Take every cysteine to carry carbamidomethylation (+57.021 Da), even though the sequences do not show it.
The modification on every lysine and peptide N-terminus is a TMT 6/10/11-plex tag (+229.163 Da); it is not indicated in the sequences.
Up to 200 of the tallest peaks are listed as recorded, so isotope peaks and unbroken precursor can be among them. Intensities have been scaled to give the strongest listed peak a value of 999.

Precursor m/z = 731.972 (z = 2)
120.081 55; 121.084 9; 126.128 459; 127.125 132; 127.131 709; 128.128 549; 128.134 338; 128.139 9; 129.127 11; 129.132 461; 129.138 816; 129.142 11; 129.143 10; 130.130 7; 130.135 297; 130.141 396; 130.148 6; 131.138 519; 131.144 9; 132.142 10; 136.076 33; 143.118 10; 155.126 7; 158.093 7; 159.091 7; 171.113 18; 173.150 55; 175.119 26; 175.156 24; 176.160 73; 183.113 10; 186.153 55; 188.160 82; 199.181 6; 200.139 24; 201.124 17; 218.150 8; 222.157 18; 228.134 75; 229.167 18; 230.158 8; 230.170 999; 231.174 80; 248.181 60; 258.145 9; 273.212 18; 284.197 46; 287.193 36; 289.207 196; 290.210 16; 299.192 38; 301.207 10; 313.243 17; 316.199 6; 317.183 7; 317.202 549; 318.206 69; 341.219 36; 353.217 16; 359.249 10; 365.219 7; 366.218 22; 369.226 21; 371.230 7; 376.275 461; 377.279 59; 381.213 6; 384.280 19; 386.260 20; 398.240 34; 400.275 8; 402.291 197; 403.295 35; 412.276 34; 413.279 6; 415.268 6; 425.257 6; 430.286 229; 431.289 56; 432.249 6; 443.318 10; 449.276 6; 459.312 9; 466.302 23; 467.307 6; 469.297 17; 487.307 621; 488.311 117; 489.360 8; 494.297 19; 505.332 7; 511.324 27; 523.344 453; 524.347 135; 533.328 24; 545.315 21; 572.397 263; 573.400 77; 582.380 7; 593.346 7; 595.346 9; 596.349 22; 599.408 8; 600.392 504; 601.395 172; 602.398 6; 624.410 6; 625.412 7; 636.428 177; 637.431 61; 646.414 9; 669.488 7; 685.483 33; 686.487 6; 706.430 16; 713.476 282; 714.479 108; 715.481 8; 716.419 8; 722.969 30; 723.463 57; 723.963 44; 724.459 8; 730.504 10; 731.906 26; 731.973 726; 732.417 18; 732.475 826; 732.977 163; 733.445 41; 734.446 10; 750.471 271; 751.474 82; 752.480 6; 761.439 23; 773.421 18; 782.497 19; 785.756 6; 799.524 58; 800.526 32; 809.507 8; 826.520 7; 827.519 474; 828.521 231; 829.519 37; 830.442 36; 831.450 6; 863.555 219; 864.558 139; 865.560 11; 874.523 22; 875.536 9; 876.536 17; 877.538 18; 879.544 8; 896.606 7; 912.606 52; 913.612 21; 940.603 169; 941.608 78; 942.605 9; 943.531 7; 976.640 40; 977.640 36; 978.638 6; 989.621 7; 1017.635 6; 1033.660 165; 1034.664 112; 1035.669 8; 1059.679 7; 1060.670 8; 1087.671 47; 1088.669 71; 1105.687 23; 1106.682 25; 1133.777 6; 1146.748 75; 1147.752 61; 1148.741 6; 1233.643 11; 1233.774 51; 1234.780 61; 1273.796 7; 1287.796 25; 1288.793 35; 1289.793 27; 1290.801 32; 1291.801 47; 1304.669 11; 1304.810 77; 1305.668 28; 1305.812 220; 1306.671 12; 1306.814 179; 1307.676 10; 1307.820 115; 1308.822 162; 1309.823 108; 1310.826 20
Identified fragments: 230.170 is intact tag, 732.475 is prec++ isotope, 129.138 is reporter, 731.973 is prec++, 127.131 is reporter, 487.307 is b3, 128.128 is reporter, 317.202 is b1, 131.138 is reporter, 600.392 is b4, 827.519 is b6, 129.132 is reporter, 376.275 is y1, 126.128 is reporter, 523.344 is y2, 130.141 is reporter, 128.134 is reporter, 130.135 is reporter, 713.476 is b5, 750.471 is y4, 572.397 is a4, 828.521 is b6 isotope, 430.286 is b2, 863.555 is y5, 402.291 is a2, 289.207 is a1, 636.428 is y3, 601.395 is b4 isotope, 940.603 is b7, 1033.660 is y7, 732.977 is prec++ 2nd isotope, 864.558 is y5 isotope, 524.347 is y2 isotope, 127.125 is reporter, 488.311 is b3 isotope, 1034.664 is y7 isotope, 714.479 is b5 isotope, 751.474 is y4 isotope, 231.174 is intact tag isotope, 941.608 is b7 isotope, 573.400 is a4 isotope, 1146.748 is y8, 228.134 is LN internal, 318.206 is b1 isotope, 637.431 is y3 isotope, 1147.752 is y8 isotope, 377.279 is y1 isotope, 799.524 is a6, 723.463 is prec-NH3++, 431.289 is b2 isotope, 120.081 is F immonium, 912.606 is a7, 1087.671 is b8, 284.197 is IGI internal, 723.963 is prec-NH3++ isotope, 976.640 is y6, 829.519 is b6 2nd isotope, 341.219 is ILN internal, 977.640 is y6 isotope, 403.295 is a2 isotope, 412.276 is b2-H2O, 398.240 is GILN internal, 685.483 is a5, 800.526 is a6 isotope, 722.969 is prec-H2O++, 200.139 is LN-CO internal, 913.612 is a7 isotope, 171.113 is IG internal, 469.297 is b3-H2O, 290.210 is a1 isotope, 129.142 is reporter, 129.127 is reporter, 865.560 is y5 2nd isotope, 129.143 is reporter, 132.142 is reporter isotope, 143.118 is IG-CO internal, 359.249 is y1-NH3, 128.139 is reporter, 131.144 is reporter, 121.084 is F immonium isotope, 459.312 is a3, 942.605 is b7 2nd isotope, 1035.669 is y7 2nd isotope, 809.507 is b6-H2O, 715.481 is b5 2nd isotope, 724.459 is prec-NH3++ 2nd isotope, 1059.679 is a8, 505.332 is y2-H2O, 130.130 is reporter, 582.380 is b4-H2O, 413.279 is b2-H2O isotope, 752.480 is y4 2nd isotope, 130.148 is reporter, 978.638 is y6 2nd isotope, 686.487 is a5 isotope, 602.398 is b4 2nd isotope
Top candidate: SIGILNIFK
Confidence in the match: 0.99
Share of listed intensity explained: 85% | Bond coverage: 8 of 8 | From protein: Maestro heat-like repeat-containing protein family member 1 (MROH1, Q8NDA8)

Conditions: The sample derives from Homo sapiens. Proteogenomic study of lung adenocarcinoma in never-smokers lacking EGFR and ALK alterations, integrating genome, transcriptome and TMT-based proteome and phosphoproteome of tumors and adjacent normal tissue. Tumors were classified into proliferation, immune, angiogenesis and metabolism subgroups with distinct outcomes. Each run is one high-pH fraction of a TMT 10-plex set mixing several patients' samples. Sample conditions: material: lung tissue; clinical group: never-smoker lung adenocarcinoma without EGFR or ALK alteration; extract: tryptic peptides, high-pH reversed-phase fraction, global proteome; fraction: 11. Digestion protease: trypsin. Precursors were fragmented using HCD; instrument: Q Exactive.